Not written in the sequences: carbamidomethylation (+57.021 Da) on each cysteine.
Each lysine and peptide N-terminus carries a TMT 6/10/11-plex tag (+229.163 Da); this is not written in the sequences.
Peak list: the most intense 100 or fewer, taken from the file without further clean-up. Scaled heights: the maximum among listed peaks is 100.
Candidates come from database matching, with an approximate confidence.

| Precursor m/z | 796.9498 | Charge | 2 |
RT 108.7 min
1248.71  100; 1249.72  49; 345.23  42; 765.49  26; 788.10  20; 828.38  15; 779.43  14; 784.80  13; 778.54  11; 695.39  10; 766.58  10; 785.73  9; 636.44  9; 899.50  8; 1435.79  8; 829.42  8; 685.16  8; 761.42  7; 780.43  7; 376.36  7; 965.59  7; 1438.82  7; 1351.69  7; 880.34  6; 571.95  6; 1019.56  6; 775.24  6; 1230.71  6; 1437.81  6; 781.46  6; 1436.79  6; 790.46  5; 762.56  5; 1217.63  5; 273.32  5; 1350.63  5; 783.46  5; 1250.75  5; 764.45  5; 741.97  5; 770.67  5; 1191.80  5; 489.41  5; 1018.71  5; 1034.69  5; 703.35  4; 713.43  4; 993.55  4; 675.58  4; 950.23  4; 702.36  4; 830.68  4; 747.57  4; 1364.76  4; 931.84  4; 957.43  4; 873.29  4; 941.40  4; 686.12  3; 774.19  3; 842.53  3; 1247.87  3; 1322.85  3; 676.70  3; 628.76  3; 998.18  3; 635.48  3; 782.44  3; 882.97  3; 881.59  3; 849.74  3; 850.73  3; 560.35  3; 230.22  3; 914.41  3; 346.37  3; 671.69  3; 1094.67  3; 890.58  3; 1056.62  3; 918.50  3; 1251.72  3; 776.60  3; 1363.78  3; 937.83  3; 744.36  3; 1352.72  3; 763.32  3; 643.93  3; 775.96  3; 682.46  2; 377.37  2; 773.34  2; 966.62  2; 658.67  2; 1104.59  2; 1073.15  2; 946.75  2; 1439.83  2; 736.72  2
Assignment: DGPTLDEFLK [99%]
Theoretical neutral mass: 1591.8863 Da; Mass error: -0.8 ppm; Matched intensity: 49%; Bond coverage: 8 of 9; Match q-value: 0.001; Protein: Protein NYNRIN (NYNRIN, Q9P2P1); Species: Homo sapiens
Peak assignments:
m/z 1248.71: y9
m/z 1249.72: y9 13C
m/z 345.23: b1
m/z 765.49: y4
m/z 788.10: parent-H2O++
m/z 828.38: b6
m/z 695.39: b5-H2O
m/z 766.58: y4 13C
m/z 636.44: y3
m/z 829.42: b6 13C
m/z 376.36: y1
m/z 1230.71: y9-H2O
m/z 1217.63: b9
m/z 489.41: y2
m/z 713.43: b5
m/z 993.55: y6
m/z 747.57: y4-H2O
m/z 957.43: b7
m/z 1094.67: y7
m/z 377.37: y1 13C
m/z 1104.59: b8

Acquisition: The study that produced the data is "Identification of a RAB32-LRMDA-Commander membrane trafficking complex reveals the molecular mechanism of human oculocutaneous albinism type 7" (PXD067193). Organism: Homo sapiens. Sample conditions: material: GFP-trap pulldown from cultured cells; treatment: GFP-trap pull-down; method: TMT 10plex, high-pH fractionated, SPS-MS3, Proteome Discoverer result file. Digestion was done with trypsin. Fragmented by CID. Fragment tolerance: 0.5 m/z.